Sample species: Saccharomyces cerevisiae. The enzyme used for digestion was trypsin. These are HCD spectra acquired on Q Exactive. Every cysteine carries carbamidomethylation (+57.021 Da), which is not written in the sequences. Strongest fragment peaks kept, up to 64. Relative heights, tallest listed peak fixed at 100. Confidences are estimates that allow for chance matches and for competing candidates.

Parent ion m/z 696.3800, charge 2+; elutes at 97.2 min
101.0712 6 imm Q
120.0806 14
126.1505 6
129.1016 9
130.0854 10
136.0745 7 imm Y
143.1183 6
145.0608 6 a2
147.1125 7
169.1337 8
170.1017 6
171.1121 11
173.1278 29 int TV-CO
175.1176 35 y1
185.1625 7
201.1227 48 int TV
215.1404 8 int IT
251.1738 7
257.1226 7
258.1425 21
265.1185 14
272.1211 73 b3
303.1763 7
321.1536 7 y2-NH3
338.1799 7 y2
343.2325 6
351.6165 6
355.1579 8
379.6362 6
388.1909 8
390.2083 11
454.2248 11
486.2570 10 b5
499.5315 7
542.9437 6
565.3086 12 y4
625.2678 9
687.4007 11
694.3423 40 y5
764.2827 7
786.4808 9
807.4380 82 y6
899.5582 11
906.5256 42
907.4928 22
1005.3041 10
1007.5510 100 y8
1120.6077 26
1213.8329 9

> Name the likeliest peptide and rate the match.
GDVITVLEQVYR (firm, 99%)

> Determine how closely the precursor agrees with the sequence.
Taking 696.3801 as the calculated m/z, the error equals -0.1 ppm.

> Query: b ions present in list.
b3 and b5.

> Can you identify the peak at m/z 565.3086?
The signal at m/z 565.3086 is annotated y4: the last 4 residues (QVYR), charge 1+.

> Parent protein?
Class E vacuolar protein-sorting machinery protein HSE1 (HSE1, P38753), residues 241 to 252.